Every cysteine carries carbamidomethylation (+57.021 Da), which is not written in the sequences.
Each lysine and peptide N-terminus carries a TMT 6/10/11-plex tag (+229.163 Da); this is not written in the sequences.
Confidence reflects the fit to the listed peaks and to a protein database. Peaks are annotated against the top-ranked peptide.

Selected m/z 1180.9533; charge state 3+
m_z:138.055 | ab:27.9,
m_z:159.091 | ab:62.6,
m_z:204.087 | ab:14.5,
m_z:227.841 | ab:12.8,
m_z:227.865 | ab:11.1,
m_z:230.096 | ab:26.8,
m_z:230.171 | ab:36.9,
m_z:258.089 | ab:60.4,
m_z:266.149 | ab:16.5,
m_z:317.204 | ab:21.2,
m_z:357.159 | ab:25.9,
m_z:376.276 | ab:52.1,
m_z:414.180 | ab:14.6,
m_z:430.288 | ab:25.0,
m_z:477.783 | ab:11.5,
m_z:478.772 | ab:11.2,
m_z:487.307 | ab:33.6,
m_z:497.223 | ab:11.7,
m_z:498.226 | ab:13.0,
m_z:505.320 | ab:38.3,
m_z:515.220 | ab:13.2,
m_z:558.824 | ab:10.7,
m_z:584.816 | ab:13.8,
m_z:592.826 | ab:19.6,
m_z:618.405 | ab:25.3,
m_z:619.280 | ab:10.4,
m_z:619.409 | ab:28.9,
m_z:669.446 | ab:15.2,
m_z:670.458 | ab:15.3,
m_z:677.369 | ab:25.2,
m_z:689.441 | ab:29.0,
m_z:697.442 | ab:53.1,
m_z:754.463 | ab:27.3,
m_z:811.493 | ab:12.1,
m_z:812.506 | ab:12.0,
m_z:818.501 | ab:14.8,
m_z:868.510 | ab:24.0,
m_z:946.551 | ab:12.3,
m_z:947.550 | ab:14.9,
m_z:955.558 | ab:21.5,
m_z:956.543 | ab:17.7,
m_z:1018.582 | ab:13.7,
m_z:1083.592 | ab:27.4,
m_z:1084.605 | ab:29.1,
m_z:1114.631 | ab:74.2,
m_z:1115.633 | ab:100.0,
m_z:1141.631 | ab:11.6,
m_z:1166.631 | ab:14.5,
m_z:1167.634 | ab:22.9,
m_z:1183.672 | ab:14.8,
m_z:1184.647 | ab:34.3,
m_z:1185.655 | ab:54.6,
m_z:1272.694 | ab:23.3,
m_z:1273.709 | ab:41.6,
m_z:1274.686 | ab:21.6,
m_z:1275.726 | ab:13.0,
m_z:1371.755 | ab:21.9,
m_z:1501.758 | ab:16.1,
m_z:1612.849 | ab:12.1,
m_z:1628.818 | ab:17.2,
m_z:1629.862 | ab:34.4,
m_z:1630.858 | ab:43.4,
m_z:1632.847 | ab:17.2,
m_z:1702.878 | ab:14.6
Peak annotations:
y(1) +K	376.276
y(2) +E	505.320
y(3) +L	618.405
y(4) +A	689.441
y(6) +EQ	946.551
y(8) +PA	1114.631
y(10) +GT	1272.694
y(11) +V	1371.755
y(30) 2+	1612.849
b(1) +S	317.204
b(2) +L	430.288
b(3) +G	487.307
b(5) +PL	697.442
b(6) +G	754.463
b(7) +G	811.493
b(8) +G	868.510
b(9) +S	955.558
b(10) +Q	1083.592
b(11) +T	1184.647
b(11)-H2O	1166.631
b(11)-NH3	1167.634
a(5)	669.446
internal-PC-CO	230.096
internal-PC	258.089
internal-PCV	357.159
internal-PCVG	414.180
imm. W	159.091
cleaved tag	230.171
y(8) iso1	1115.633
Candidate sequences: {"SLGPLGGGSQTWEGSGVLPCVGTPAEQALEK": "99%"}
Modified residues: only the fixed ones
Elemental formula: C149[13C]8H252N38[15N]2O50S
Calculated monoisotopic mass: 3539.8336 Da
Matched intensity: 59%
Cleavages seen: 18 of 30
Protein match: Retinol-binding protein 3 (RBP3, P10745)
Location: 285-315
Taxon: Homo sapiens
Precursor neutral mass: 3539.838 Da

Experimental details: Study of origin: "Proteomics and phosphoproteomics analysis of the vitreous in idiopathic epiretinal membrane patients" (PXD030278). Biological source: Homo sapiens. Experimental condition: material: vitreous humor. Proteins were digested with trypsin. MS instrument: Orbitrap Exploris 480 | fragmentation: HCD.